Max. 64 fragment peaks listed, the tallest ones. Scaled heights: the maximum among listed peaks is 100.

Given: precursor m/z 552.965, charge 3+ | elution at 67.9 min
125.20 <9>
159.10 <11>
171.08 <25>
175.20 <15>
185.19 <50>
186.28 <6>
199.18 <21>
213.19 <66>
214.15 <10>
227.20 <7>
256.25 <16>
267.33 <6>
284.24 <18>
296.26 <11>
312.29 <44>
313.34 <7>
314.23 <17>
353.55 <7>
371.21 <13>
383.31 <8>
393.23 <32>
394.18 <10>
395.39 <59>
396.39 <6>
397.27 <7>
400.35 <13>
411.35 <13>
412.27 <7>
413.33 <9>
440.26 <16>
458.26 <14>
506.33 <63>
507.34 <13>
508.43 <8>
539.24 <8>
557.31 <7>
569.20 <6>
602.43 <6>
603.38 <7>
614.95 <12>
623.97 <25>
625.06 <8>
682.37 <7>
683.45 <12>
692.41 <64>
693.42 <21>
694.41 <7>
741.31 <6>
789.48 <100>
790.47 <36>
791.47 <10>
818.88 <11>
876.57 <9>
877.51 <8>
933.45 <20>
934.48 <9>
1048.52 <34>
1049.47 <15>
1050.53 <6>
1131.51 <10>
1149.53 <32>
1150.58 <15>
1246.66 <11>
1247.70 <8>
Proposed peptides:
1. VLVVPTDGSPWLSMR, 99%
PTMs: none
Chemical formula: C75H121N19O21S
Calculated monoisotopic mass: 1655.8705 Da
Explained intensity: 72%
Backbone bonds with an ion: 12 of 14
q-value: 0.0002
Protein: UDP-glucuronosyltransferase 1A4 (UGT1A4, P22310)
Position in protein: 31-45
Observed mass: 1655.873 Da
Fragment annotation:
* 175.20 = y1
* 393.23 = y3
* 506.33 = y4
* 692.41 = y5
* 789.48 = y6
* 395.39 = y6²⁺
* 876.57 = y7
* 933.45 = y8
* 1048.52 = y9
* 1149.53 = y10
* 1246.66 = y11
* 213.19 = b2
* 312.29 = b3
* 411.35 = b4
* 508.43 = b5
* 458.26 = y8-H2O²⁺
* 614.95 = y11-H2O²⁺
* 185.19 = a2
* 284.24 = a3
* 383.31 = a4
* 623.97 = y11²⁺ or b12-H2O²⁺
* 159.10 = Imm-W
* 394.18 = y3 13C
* 507.34 = y4 13C
* 693.42 = y5 13C
* 790.47 = y6 13C
* 934.48 = y8 13C
* 1049.47 = y9 13C
* 1150.58 = y10 13C
* 1247.70 = y11 13C

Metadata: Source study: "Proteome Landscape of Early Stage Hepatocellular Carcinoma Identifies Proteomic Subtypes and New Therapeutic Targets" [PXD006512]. Taxonomy: Homo sapiens. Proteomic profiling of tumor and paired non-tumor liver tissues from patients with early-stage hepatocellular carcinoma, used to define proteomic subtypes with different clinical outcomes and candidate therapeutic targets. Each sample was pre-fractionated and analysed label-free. Enzymatic digestion was performed using trypsin. Setup: Orbitrap Fusion, HCD. Low-resolution MS/MS; allow 0.5 m/z on fragment masses.